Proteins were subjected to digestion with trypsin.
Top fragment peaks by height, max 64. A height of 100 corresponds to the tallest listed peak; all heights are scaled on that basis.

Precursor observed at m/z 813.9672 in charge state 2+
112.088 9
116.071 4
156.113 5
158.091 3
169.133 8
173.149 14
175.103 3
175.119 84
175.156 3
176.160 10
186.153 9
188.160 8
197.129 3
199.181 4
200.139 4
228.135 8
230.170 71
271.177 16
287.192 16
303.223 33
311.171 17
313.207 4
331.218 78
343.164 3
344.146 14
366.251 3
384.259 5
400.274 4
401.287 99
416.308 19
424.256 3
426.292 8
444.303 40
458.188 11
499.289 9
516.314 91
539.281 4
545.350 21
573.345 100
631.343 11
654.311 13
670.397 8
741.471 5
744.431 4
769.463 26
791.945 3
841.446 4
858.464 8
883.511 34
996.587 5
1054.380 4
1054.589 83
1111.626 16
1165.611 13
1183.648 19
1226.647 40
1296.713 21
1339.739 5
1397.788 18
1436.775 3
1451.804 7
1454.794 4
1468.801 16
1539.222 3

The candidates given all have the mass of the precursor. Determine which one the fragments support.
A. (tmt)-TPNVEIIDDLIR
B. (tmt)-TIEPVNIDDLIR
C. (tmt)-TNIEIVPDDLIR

Final answer: B, (tmt)-TIEPVNIDDLIR.

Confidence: 0.99
Interpreted peaks: 573.345 b3, 401.287 y3, 516.314 y4, 175.119 y1, 1054.589 y9, 331.218 b1, 230.170 whole tag, 1226.647 b9, 444.303 b2, 883.511 b6, 303.223 a1, 769.463 b5, 545.350 a3, 1296.713 y11, 1183.648 y10, 416.308 a2, 311.171 PVN internal, 1111.626 b8, 271.177 y2-NH3, 344.146 IDD internal, 1165.611 y10-H2O, 654.311 PVNIDD internal, 631.343 y5, 458.188 NIDD internal, 499.289 y4-NH3, 112.088 R-NH3 immonium, 169.133 PV-CO internal, 228.135 NI internal, 858.464 y7, 426.292 b2-H2O, 670.397 b4, 384.259 y3-NH3, 741.471 a5, 1339.739 b10, 996.587 b7, 841.446 y7-NH3, 539.281 PVNID internal, 744.431 y6, 200.139 NI-CO internal, 343.164 NID internal, 197.129 PV internal, 158.091 y1-NH3, 424.256 PVNI internal